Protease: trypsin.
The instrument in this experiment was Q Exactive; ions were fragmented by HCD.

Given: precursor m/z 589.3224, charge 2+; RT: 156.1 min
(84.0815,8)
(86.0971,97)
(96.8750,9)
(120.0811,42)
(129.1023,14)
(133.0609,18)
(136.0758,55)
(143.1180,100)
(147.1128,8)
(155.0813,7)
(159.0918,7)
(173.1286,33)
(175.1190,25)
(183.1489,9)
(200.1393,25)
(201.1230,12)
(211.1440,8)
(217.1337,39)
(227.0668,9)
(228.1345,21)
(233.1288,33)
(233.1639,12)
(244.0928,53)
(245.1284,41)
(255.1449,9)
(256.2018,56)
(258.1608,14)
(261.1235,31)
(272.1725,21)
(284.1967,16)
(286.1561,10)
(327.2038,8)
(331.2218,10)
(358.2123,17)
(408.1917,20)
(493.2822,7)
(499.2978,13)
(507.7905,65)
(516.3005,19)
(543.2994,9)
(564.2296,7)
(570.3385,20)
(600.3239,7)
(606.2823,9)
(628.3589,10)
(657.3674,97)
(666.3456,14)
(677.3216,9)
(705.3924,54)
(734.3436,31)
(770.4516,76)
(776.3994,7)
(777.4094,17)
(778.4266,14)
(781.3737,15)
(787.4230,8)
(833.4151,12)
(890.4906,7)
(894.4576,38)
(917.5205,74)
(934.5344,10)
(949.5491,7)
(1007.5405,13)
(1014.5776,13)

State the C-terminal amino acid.
R = arginine.

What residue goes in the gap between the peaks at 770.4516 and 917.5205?
Taking the difference yields 147.0689, in agreement with phenylalanine (F), residue mass 147.0684.

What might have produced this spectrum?
YPFLSANIPR
Match confidence: very strong

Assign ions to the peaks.
86.10 -> immonium L/I, 120.08 -> immonium F, 136.08 -> immonium Y, 173.13 -> int. LS-CO, 175.12 -> y(1), 183.15 -> int. IP-CO, 200.14 -> int. NI-CO, 201.12 -> int. LS, 211.14 -> int. IP, 217.13 -> int. PF-CO, 228.13 -> int. NI, 233.13 -> a(2), 245.13 -> int. PF, 255.14 -> y(2)-NH3, 261.12 -> b(2), 272.17 -> y(2), 358.21 -> int. PFL, 408.19 -> b(3), 499.30 -> y(4), 507.79 -> y(9)++, 570.34 -> y(5), 657.37 -> y(6), 770.45 -> y(7), 917.52 -> y(8), 1014.58 -> y(9)